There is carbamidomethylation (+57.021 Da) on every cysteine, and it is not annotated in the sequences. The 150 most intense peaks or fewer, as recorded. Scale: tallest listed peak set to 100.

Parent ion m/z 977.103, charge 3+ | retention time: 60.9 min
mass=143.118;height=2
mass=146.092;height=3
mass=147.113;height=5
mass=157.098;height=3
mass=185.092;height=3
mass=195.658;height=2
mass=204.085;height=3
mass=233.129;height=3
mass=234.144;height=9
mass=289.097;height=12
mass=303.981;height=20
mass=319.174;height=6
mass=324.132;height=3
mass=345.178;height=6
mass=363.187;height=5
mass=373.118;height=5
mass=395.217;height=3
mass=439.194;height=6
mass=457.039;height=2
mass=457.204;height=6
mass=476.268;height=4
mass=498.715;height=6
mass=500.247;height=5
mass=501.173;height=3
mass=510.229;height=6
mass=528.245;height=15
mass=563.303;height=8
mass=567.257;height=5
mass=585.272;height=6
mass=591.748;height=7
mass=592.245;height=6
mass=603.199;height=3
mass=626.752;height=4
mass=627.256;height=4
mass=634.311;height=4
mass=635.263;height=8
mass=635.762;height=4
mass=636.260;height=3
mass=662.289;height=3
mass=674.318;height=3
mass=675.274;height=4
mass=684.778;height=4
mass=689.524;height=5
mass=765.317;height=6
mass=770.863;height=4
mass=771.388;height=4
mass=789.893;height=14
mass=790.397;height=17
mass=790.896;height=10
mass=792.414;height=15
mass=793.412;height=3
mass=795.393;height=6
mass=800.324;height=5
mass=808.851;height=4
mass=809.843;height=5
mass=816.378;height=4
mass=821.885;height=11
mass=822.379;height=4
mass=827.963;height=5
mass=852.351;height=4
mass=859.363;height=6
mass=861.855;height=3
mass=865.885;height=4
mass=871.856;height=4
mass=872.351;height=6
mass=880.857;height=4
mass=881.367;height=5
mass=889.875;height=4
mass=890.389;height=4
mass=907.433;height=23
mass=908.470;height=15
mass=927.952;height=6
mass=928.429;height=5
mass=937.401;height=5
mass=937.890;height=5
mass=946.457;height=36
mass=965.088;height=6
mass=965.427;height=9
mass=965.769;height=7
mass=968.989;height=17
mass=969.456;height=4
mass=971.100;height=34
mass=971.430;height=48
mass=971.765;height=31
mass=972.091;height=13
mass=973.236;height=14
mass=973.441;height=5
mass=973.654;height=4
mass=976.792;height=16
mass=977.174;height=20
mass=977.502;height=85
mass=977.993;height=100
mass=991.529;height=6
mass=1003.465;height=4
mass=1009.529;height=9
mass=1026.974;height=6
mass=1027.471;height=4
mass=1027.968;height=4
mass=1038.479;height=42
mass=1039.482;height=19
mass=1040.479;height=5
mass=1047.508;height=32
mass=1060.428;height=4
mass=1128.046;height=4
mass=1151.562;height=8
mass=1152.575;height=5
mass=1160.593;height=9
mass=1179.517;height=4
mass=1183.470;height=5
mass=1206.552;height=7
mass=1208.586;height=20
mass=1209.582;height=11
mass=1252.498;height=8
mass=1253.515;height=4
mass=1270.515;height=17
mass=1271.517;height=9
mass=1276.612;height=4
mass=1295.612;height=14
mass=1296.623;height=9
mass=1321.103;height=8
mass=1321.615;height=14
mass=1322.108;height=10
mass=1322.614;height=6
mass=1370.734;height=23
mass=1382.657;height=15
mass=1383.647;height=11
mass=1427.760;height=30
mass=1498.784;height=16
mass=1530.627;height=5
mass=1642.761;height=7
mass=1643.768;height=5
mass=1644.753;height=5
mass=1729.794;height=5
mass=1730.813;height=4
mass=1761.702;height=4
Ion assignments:
mz,ion
147.113,y1
234.144,y2
363.187,y3
476.268,y4
563.303,y5
792.414,y7
907.433,y8
1038.479,y9
1151.562,y10
1208.586,y11
1295.612,y12
1382.657,y13
1642.761,y15
821.885,y15^2
1729.794,y16
1026.974,y19^2
1321.103,y25^2
289.097,b2
889.875,b17^2
345.178,y3-H2O
373.118,b3-NH3
501.173,b4-H2O
603.199,b5-NH3
859.363,b8-H2O
498.715,b9-H2O^2
1183.470,b11-NH3
591.748,b11-H2O^2
1270.515,b12-NH3
635.263,b12-H2O^2
1530.627,b14-NH3
765.317,b14-H2O^2
852.351,b16-H2O^2
1761.702,b17-NH3
880.857,b17-H2O^2
881.367,b17-NH3^2
937.401,b18-H2O^2
937.890,b18-NH3^2
1060.428,b20-H2O^2
971.100,parent-H2O^3
324.132,int HAD
592.245,b11-H2O^2 iso1
635.762,b12-H2O^2 iso1
636.260,b12-H2O^2 iso2
793.412,y7 iso1
822.379,y15^2 iso1
971.430,parent-H2O^3 iso1
971.765,parent-H2O^3 iso2
972.091,parent-H2O^3 iso3
1027.471,y19^2 iso1
1027.968,y19^2 iso2
1039.482,y9 iso1
1040.479,y9 iso2
1152.575,y10 iso1
1209.582,y11 iso1
1271.517,b12-NH3 iso1
1296.623,y12 iso1
1321.615,y25^2 iso1
1322.108,y25^2 iso2
1322.614,y25^2 iso3
1643.768,y15 iso1
Proposed peptides: {"QCTETSGIHADSPYSSGIMDTQSLESK": "99%"}
Mods: only the fixed ones
Elemental formula: C119H189N33O49S2
Monoisotopic mass: 2928.2753 Da
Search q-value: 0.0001
From protein: Supervillin (SVIL, O46385)
Position in protein: 75-101
Measured neutral mass: 2928.287 Da
Looks chimeric with: SPSGGAAGPLLTPSQSLDGSR (2+, m/z 977.99): b2 185.092, y3 319.174, b6 457.204, b7 528.245, y9 946.457, b12 1009.529, y10 1047.508, y11 1160.593, y13 1370.734, y15 1498.784

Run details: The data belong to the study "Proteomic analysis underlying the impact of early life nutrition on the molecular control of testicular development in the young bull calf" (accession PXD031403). Sample source (organism): Bos taurus. The sample: material: testes parenchyma. Digestion: trypsin. Spectra from Q Exactive, fragmentation method HCD.